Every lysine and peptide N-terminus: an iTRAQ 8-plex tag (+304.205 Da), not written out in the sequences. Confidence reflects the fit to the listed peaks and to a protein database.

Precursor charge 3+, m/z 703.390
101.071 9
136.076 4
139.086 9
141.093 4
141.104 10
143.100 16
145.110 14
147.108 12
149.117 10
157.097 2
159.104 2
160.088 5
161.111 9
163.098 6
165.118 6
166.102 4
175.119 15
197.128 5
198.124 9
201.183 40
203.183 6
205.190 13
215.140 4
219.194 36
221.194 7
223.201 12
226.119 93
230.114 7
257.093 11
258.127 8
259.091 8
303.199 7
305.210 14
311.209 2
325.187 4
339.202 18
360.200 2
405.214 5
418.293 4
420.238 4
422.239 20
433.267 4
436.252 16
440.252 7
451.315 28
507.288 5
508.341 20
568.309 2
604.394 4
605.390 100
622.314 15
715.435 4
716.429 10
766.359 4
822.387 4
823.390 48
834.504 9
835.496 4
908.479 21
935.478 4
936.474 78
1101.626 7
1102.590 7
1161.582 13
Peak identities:
imm Q: 101.071
y3 2+: 303.199
cleaved tag: 305.210
internal GGLP: 325.187
internal LPQ: 339.202
b1: 436.252
internal PQLT: 440.252
y1: 451.315
b2: 507.288
y2: 508.341
internal PQLTQ: 568.309
y3: 605.390
b3: 622.314
y4-H2O: 715.435
y4-NH3: 716.429
b6: 823.390
y5: 834.504
a7: 908.479
b7: 936.474
b9: 1161.582
Ranking:
#1 MADSGGLPQLTQPGK	0.99
Modified residues: only the fixed ones
Theoretical neutral mass: 2107.1557 Da
Bonds covered: 10 of 14
Precursor neutral mass: 2107.148 Da

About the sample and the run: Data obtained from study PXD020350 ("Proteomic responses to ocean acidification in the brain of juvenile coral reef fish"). Sampled organism(s): Acanthochromis polyacanthus. Conditions of this sample: material: whole brain; time: juvenile, 5 weeks old; extract: protein, tryptic peptides, SCX fractionated; mixed channels: control and elevated CO2 (short-term, long-term, inter-generational) for sensitive and tolerant parental phenotypes. Proteolytic enzyme: trypsin. Instrument | Q Exactive HF.